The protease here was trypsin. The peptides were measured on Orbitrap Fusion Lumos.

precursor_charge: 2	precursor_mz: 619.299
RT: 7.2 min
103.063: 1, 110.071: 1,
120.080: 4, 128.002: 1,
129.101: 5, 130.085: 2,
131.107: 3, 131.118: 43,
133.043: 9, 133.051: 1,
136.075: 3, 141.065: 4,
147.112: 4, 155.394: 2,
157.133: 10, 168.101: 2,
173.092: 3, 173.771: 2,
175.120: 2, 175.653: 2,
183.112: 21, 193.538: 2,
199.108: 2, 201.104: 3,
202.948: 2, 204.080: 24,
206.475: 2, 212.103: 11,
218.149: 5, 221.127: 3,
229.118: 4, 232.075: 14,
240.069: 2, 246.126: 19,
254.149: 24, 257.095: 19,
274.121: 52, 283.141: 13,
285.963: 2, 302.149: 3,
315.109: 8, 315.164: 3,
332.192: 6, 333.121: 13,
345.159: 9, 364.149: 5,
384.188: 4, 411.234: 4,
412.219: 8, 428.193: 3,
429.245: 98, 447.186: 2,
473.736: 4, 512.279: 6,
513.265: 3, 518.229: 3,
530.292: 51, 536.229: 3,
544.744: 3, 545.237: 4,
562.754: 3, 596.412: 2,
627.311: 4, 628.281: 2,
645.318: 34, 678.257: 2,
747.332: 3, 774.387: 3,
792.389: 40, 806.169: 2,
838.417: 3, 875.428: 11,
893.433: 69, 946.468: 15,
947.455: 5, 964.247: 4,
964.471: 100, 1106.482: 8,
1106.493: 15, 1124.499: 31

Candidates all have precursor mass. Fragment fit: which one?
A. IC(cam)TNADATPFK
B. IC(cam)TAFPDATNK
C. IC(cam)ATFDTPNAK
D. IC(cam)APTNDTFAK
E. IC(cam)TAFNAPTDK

The answer is C.

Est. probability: 99%
Annotation:
y1+ +K 147.112
y2+ +A 218.149
y3+ +N 332.192
y4+ +P 429.245
y5+ +T 530.292
y6+ +D 645.318
y7+ +F 792.389
y8+ +T 893.433
y9+ +A 964.471
y10+ +C(cam) 1124.499
y10++ 562.754
b2+ +IC(cam) 274.121
b3+ +A 345.159
y1-H2O+ 129.101
y1-NH3+ 130.085
y3-NH3+ 315.164
y4-H2O+ 411.234
y4-NH3+ 412.219
y5-H2O+ 512.279
y5-NH3+ 513.265
y6-H2O+ 627.311
y8-H2O+ 875.428
y9-H2O+ 946.468
y9-H2O++ 473.736
y10-H2O+ 1106.493
b4-H2O+ 428.193
a2+ 246.126
internal AT 173.092
internal TP 199.108
internal C(cam)A-CO 204.080
internal PN 212.103
internal C(cam)A 232.075
internal PNA 283.141
internal C(cam)AT-H2O 315.109
internal C(cam)AT 333.121
internal TFD 364.149
internal TPNA 384.188
imm F 120.080
imm C(cam) 133.043